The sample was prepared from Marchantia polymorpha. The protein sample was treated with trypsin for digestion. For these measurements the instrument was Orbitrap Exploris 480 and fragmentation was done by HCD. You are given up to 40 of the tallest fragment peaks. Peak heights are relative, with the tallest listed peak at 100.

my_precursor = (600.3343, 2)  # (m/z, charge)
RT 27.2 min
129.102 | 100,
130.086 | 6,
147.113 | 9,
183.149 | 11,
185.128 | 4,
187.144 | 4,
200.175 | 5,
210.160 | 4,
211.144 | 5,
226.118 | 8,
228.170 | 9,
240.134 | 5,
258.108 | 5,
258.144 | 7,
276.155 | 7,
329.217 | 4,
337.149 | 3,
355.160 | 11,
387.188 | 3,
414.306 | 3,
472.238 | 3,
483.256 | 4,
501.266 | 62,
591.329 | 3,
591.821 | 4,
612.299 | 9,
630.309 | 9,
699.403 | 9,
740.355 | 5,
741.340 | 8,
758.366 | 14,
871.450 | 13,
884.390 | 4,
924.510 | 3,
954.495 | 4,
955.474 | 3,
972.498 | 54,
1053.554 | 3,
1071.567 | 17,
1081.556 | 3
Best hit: KVTLQEPQEK, probability 99%
Molecular formula: C52H90N14O18
Error: -1.4 ppm
Matched intensity: 93%
From protein: Uncharacterized protein (AXG93_1823s1020, A0A176VWK6)
Organism: Marchantia polymorpha
Residues whose order the peaks leave open: P7-Q8
Matched peaks:
147.113,y1
276.155,y2
501.266,y4
630.309,y5
758.366,y6
871.450,y7
972.498,y8
1071.567,y9
228.170,b2
329.217,b3
699.403,b6
924.510,b8
1053.554,b9
129.102,y1-H2O
130.086,y1-NH3
258.144,y2-H2O
387.188,y3-NH3
483.256,y4-H2O
612.299,y5-H2O
740.355,y6-H2O
741.340,y6-NH3
954.495,y8-H2O
955.474,y8-NH3
210.160,b2-H2O
211.144,b2-NH3
200.175,a2
591.329,prec-H2O++
591.821,prec-NH3++
226.118,int. PQ
258.108,int. QE
337.149,int. QEP-H2O
355.160,int. QEP
472.238,int. TLQE